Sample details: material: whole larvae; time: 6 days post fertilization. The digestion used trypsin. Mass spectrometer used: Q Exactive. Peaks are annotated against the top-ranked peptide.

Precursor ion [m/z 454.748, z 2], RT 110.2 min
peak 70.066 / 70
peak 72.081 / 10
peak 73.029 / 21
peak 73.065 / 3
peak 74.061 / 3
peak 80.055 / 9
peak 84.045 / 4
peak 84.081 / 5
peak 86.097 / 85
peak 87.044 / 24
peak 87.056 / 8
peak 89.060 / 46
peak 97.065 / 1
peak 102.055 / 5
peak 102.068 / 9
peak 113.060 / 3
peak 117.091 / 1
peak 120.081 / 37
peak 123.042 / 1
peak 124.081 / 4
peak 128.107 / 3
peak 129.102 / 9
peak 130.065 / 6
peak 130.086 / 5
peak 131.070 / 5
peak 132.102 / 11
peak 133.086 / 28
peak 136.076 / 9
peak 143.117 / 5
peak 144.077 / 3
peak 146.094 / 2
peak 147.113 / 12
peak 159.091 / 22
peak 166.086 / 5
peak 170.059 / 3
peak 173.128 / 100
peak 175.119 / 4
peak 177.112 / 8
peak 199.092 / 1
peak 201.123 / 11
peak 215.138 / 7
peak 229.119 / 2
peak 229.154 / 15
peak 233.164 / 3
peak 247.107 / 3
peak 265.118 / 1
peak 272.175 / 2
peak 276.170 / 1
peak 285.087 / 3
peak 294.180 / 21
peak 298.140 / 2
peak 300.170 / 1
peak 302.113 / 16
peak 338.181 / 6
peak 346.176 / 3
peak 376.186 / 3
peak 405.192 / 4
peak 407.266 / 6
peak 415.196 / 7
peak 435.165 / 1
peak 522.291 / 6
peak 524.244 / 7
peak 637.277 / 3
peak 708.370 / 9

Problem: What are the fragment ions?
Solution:
| m/z | ion |
|---|---|
| 147.113 | y1 +K |
| 294.180 | y2 +F |
| 407.266 | y3 +I |
| 522.291 | y4 +D |
| 708.370 | y5 +W |
| 201.123 | b2 +SL |
| 129.102 | y1-H2O |
| 130.086 | y1-NH3 |
| 276.170 | y2-H2O |
| 346.176 | y5-NH3²⁺ |
| 173.128 | a2 |
| 229.119 | internal DI |
| 272.175 | internal LW-CO |
| 300.170 | internal LW |
| 302.113 | internal WD |
| 376.186 | internal DIF |
| 415.196 | internal LWD |
| 84.081 | immonium K-NH3 |
| 86.097 | immonium L/I |
| 120.081 | immonium F |
| 159.091 | immonium W |

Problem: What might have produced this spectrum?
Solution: SLWDIFK
Assignment confidence: confident, 98%
Alternative assignments: none close

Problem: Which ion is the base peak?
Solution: For m/z 173.128, the assignment is a2: the first 2 residues (SL), charge 1+, minus CO.